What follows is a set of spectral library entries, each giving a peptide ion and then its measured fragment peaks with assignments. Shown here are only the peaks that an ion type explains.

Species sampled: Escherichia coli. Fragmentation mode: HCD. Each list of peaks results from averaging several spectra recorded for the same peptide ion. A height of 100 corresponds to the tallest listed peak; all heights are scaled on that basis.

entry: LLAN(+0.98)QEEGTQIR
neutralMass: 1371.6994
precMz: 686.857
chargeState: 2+
productMz: [101.071,157.134,158.092,175.119,185.128,199.180,216.098,227.175,244.093,288.203,298.213,315.130,416.262,574.333,703.373,814.406,832.415,943.450,960.474,1075.502,1146.539]
ab: [13.3,9.2,8.6,43.0,7.9,100.0,33.9,66.3,20.5,9.6,8.9,11.2,7.3,43.3,37.5,7.4,61.9,10.8,32.3,44.8,58.3]
assignment: ["immonium Q","internal LA-CO","y1-NH3","y1","internal LA","a2","internal N(+0.98)Q-CO","b2","internal N(+0.98)Q","y2","b3","internal AN(+0.98)Q","y3","y5","y6","y7-H2O","y7","y8-NH3","y8","y9","y10"]
How sure: 99%